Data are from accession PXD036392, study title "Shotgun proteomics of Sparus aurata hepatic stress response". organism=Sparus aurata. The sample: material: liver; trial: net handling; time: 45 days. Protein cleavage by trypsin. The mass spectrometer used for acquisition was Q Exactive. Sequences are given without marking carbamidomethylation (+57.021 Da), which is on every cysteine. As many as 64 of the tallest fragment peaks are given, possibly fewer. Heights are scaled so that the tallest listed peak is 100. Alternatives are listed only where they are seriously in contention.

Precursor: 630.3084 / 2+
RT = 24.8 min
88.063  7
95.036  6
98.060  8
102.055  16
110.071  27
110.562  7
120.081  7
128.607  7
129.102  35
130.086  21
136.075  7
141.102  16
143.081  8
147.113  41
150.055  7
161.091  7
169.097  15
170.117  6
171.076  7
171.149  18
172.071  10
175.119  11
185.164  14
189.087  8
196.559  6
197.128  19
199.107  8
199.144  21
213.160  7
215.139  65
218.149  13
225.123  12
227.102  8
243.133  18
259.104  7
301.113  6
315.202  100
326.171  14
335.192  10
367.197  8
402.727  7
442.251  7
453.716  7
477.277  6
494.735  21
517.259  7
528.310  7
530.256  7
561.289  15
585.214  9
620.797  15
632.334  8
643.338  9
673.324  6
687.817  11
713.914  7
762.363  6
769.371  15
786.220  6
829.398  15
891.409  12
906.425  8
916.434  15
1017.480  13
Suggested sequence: ELTSGEDNVPAK
Confidence in the match: 0.99
Molecular formula: C52H86N14O22
Matched intensity: 53%
Cleavages seen: 8 of 11
Source protein: DNA topoisomerase I (TOP1, A0A671W4D3)
Protein positions: 597-608
Protein's organism: Sparus aurata
Observed mass: 1258.602 Da
Order not shown by the fragments: E1-L2, G5-E6, N8-V9
Labelled peaks:
88.063  7 ?
95.036  6 ?
98.060  8 ?
102.055  16 a1
110.071  27 ?
110.562  7 ?
120.081  7 ?
128.607  7 ?
129.102  35 y1-H2O
130.086  21 y1-NH3
136.075  7 ?
141.102  16 internal-PA-CO
143.081  8 ?
147.113  41 y1
150.055  7 ?
161.091  7 internal-TS-CO
169.097  15 internal-PA
170.117  6 ?
171.076  7 internal-TS-H2O
171.149  18 ?
172.071  10 ?
175.119  11 ?
185.164  14 ?
189.087  8 internal-TS
196.559  6 ?
197.128  19 internal-VP
199.107  8 ?
199.144  21 ?
213.160  7 ?
215.139  65 a2
218.149  13 y2
225.123  12 b2-H2O
227.102  8 ?
243.133  18 b2
259.104  7 ?
301.113  6 ?
315.202  100 y3
326.171  14 b3-H2O
335.192  10 ?
367.197  8 ?
402.727  7 ?
442.251  7 ?
453.716  7 ?
477.277  6 ?
494.735  21 ?
517.259  7 ?
528.310  7 y5
530.256  7 ?
561.289  15 ?
585.214  9 ?
620.797  15 ?
632.334  8 ?
643.338  9 y6
673.324  6 ?
687.817  11 ?
713.914  7 ?
762.363  6 ?
769.371  15 ?
786.220  6 ?
829.398  15 y8
891.409  12 ?
906.425  8 ?
916.434  15 y9
1017.480  13 y10